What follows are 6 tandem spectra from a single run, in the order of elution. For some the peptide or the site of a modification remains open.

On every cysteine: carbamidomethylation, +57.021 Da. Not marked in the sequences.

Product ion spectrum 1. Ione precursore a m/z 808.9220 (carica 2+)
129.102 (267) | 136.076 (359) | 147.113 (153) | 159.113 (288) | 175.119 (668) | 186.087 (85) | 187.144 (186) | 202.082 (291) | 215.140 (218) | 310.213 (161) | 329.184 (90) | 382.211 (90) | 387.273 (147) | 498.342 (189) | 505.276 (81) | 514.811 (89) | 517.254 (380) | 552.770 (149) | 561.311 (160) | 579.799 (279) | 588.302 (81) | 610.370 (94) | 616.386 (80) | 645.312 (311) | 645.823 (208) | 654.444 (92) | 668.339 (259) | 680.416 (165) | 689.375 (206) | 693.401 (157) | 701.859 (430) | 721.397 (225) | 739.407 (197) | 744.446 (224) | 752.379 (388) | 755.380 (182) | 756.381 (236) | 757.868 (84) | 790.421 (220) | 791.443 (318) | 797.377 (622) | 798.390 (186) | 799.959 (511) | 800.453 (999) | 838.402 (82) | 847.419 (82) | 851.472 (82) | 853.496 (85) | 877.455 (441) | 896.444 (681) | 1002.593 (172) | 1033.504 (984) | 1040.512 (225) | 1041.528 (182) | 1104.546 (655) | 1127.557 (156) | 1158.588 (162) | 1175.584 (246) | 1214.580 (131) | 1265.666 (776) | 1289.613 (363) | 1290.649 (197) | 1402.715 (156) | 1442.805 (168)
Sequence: ITINAAHVEYSTAAR
Estimated confidence: confident, 99%
Next best: none close
Theoretical neutral mass: 1615.8318 Da | Explained intensity: 47% | Protein's organism: Homo sapiens | Precursor neutral mass: 1615.829 Da
Fragment matches: y1 at 175.119, y5 at 505.276, y6 at 668.339, y7 at 797.377, y8 at 896.444, y9 at 1033.504, y9 2+ at 517.254, y10 at 1104.546, y10 2+ at 552.770, y11 at 1175.584, y11 2+ at 588.302, y12 at 1289.613, y12 2+ at 645.312, y13 at 1402.715, y13 2+ at 701.859, y14 2+ at 752.379, b2 at 215.140, b7 at 721.397, b3-H2O at 310.213, a2 at 187.144, a7 at 693.401, internal NA at 186.087, internal TIN at 329.184, imm(Y) at 136.076

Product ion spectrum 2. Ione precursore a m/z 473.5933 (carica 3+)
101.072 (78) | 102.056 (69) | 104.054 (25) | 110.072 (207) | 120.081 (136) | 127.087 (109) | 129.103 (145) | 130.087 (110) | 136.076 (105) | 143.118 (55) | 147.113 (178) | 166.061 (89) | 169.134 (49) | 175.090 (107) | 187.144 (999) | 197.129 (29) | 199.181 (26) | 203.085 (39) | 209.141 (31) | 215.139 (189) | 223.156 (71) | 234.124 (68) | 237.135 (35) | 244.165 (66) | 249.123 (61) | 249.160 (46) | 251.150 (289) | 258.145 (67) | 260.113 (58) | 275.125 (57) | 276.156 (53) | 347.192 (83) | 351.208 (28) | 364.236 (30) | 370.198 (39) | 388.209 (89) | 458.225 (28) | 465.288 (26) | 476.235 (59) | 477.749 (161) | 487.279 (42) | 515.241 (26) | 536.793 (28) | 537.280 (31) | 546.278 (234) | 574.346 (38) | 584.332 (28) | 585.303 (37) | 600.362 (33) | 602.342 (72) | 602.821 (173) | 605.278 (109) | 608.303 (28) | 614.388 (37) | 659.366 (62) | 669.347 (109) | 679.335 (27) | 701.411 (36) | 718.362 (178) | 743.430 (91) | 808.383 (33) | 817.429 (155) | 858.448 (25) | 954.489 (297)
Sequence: TLLHHVLEEAEK
Estimated confidence: confident, 99%
Next best: none close
Theoretical neutral mass: 1417.7565 Da | Explained intensity: 73% | Protein's organism: Homo sapiens | Precursor neutral mass: 1417.758 Da
Fragment matches: y1 at 147.113, y2 at 276.156, y3 at 347.192, y4 at 476.235, y5 at 605.278, y6 at 718.362, y7 at 817.429, y8 at 954.489, y8 2+ at 477.749, y9 2+ at 546.278, y10 2+ at 602.821, y11 2+ at 659.366, b2 at 215.139, b5 at 602.342, b6 at 701.411, b6 2+ at 351.208, b9 2+ at 536.793, y1-H2O at 129.103, y1-NH3 at 130.087, y2-H2O at 258.145, y4-H2O at 458.225, b2-H2O at 197.129, b5-H2O at 584.332, a2 at 187.144, a5 at 574.346, internal HV-CO at 209.141, internal LH-CO at 223.156, internal HV at 237.135, internal LH at 251.150, internal HH at 275.125, internal LLH at 364.236, internal LHH at 388.209, internal LHHV at 487.279, imm(E) at 102.056, imm(H) at 110.072

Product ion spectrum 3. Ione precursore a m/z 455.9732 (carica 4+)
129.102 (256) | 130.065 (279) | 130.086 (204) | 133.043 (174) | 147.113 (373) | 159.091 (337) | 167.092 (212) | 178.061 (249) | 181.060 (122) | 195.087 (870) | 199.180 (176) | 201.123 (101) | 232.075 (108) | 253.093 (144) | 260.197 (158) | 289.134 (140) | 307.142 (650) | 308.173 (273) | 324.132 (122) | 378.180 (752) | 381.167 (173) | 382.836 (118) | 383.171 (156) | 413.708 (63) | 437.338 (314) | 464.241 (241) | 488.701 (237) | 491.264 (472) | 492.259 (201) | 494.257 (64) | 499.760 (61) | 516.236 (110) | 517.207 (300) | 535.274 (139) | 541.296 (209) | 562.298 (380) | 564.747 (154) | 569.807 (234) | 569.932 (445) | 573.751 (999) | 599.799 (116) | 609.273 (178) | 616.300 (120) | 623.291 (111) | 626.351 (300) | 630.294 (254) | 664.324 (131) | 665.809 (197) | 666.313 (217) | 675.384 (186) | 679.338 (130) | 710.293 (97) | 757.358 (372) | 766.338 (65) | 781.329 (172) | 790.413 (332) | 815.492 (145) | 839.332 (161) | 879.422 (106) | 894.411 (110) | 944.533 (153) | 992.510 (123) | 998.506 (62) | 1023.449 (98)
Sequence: LGHWEEAAHDLALACK
Estimated confidence: confident, 99%
Next best: none close
Theoretical neutral mass: 1819.8676 Da | Explained intensity: 69% | Precursor neutral mass: 1819.864 Da
Fragment matches: y1 at 147.113, y2 at 307.142, y3 at 378.180, y4 at 491.264, y5 at 562.298, y6 at 675.384, y7 at 790.413, y8 2+ at 464.241, y9 at 998.506, y9 2+ at 499.760, y10 2+ at 535.274, y11 2+ at 599.799, y12 2+ at 664.324, y13 2+ at 757.358, y15 3+ at 569.932, b3 at 308.173, b4 at 494.257, b5 at 623.291, b8 at 894.411, b9 2+ at 516.236, b10 2+ at 573.751, b10 3+ at 382.836, b11 2+ at 630.294, b12 2+ at 665.809, y1-H2O at 129.102, y1-NH3 at 130.086, y2-H2O at 289.134, b10-H2O 2+ at 564.747, internal GH-CO at 167.092, internal GH at 195.087, internal AC at 232.075, internal HD at 253.093, internal AHD at 324.132, internal GHW at 381.167, imm(C(cam)) at 133.043, imm(W) at 159.091, b10 3+ M+1 at 383.171, b12 2+ M+1 at 666.313

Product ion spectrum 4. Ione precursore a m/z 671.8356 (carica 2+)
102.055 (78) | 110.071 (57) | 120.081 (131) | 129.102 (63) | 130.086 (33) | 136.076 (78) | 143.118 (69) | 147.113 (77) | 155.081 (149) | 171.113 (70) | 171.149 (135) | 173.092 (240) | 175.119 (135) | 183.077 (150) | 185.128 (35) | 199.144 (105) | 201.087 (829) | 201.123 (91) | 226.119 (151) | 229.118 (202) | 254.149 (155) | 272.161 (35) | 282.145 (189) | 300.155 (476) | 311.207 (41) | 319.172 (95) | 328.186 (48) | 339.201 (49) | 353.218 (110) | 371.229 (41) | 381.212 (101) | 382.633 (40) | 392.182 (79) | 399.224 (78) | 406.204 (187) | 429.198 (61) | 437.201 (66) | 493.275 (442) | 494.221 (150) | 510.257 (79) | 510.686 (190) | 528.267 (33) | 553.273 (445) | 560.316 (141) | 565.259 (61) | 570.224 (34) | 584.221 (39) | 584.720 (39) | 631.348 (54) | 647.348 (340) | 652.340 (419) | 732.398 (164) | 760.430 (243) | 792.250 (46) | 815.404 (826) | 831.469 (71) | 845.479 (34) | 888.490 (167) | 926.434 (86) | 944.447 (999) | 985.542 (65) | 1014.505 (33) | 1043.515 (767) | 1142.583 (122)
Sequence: EAVVEYVFSGSR
Estimated confidence: confident, 99%
Next best: none close
Theoretical neutral mass: 1341.6565 Da | Explained intensity: 69% | Protein's organism: Homo sapiens | Precursor neutral mass: 1341.657 Da
Fragment matches: y1 at 175.119, y3 at 319.172, y4 at 406.204, y5 at 553.273, y6 at 652.340, y7 at 815.404, y8 at 944.447, y9 at 1043.515, y10 at 1142.583, b2 at 201.087, b3 at 300.155, b4 at 399.224, b5 at 528.267, y8-H2O at 926.434, b2-H2O at 183.077, b3-H2O at 282.145, b4-H2O at 381.212, b5-H2O at 510.257, a1 at 102.055, a2 at 173.092, a3 at 272.161, a4 at 371.229, internal AV-CO at 143.118, internal AV at 171.113, internal VV-CO at 171.149, internal VV at 199.144, internal VE-CO at 201.123, internal VE at 229.118, internal VVE at 328.186, internal VEY at 392.182, imm(F) at 120.081, imm(Y) at 136.076

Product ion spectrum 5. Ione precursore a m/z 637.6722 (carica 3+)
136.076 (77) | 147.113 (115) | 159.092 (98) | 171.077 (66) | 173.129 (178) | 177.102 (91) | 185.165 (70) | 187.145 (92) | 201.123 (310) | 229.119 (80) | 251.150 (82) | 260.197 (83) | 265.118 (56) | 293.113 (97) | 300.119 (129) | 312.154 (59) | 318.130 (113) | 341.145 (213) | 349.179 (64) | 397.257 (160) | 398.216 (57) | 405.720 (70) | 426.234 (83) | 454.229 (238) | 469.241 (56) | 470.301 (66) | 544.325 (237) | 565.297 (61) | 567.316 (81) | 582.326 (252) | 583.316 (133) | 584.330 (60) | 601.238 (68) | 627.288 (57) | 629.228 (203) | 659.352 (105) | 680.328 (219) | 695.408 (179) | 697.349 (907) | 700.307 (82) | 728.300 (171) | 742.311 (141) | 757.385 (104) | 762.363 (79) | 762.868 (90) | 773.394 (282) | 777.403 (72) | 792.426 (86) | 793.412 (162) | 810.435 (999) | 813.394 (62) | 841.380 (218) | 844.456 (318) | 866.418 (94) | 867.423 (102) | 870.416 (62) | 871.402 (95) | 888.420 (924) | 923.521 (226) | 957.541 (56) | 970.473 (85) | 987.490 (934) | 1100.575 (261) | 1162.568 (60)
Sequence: DLKPENILVDNDFHIK at M+1
Estimated confidence: fairly confident, 90%
Next best: none close
Theoretical neutral mass: 1908.9945 Da | Explained intensity: 67% | Protein's organism: Homo sapiens | Precursor neutral mass: 1909.995 Da (M+1 peak)
Fragment matches: y1 at 147.113, y2 at 260.197, y3 at 397.257, y4 at 544.325, y5 at 659.352, y6 at 773.394, y7 at 888.420, y8 at 987.490, y9 at 1100.575, y13 2+ at 777.403, b2 at 229.119, b6 at 697.349, b6 2+ at 349.179, b7 at 810.435, b7 2+ at 405.720, b8 at 923.521, b13 2+ at 757.385, y7-H2O at 870.416, y7-NH3 at 871.402, y8-NH3 at 970.473, b5-H2O at 565.297, b6-NH3 at 680.328, b7-H2O at 792.426, b7-NH3 at 793.412, a2 at 201.123, internal HI at 251.150, internal PEN at 341.145, internal FHI at 398.216, internal PENI at 454.229, internal KPEN at 469.241, internal PENIL at 567.316

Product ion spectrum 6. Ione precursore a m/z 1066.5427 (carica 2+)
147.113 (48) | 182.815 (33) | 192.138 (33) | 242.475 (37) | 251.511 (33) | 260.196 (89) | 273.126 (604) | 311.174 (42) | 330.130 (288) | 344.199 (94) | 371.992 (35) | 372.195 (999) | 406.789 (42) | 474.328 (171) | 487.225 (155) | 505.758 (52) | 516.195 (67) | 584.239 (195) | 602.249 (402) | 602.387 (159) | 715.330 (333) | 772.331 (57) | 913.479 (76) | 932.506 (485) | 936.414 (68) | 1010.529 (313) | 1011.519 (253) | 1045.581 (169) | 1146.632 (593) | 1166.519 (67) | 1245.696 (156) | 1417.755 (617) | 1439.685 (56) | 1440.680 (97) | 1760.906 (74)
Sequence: (+42.01)-MIQDGKGDVTITNDGATILK
Estimated confidence: leaning, 80%
Next best: MIQDGK(+42.01)GDVTITNDGATILK [doubtful, 5%]
Protein's organism: Homo sapiens | Precursor neutral mass: 2131.071 Da
Fragment matches (top candidate): y1 at 147.113, y2 at 260.196, y4 at 474.328, y6 at 602.387, y9 at 932.506, y10 at 1045.581, y11 at 1146.632, y12 at 1245.696, y14 at 1417.755

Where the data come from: Biological source: Homo sapiens. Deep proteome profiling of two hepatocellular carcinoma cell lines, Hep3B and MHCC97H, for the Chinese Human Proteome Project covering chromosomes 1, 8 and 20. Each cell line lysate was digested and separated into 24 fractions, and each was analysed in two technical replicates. Fragmentation was done with HCD.